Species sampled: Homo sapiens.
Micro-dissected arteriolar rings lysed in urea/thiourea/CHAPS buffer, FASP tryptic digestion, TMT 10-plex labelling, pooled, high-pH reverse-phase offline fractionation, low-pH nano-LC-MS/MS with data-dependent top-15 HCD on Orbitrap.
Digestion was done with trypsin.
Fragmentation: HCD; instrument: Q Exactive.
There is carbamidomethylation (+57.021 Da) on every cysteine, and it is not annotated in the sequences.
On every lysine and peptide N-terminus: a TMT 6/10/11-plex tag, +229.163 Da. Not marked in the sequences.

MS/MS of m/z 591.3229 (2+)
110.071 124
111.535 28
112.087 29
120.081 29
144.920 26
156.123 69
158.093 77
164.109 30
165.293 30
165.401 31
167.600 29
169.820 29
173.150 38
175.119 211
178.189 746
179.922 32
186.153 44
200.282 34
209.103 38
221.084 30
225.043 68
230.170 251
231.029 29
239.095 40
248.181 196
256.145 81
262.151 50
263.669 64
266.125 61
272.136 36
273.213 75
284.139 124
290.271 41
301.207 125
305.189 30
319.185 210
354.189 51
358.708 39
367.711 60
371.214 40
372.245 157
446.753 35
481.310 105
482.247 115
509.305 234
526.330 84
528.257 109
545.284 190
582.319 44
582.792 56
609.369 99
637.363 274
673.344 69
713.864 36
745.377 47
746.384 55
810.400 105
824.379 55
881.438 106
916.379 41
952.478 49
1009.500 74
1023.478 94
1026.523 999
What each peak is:
175.119	y1+
262.151	y2+
545.284	y4+
673.344	y5+
810.400	y6+
881.438	y7+
301.207	b1+
372.245	b2+
509.305	b3+
637.363	b4+
319.185	b4++
367.711	b5++
158.093	y1-NH3+
528.257	y4-NH3+
358.708	b5-H2O++
273.213	a1+
481.310	a3+
609.369	a4+
582.319	precursor-H2O++
110.071	H immonium
112.087	R-NH3 immonium
230.170	whole tag
Top candidate: AAHQPWSR
Conf.: firm, 99%
Lower-ranked matches: nothing close
Organism: Homo sapiens | Order not fixed by the main ion series: none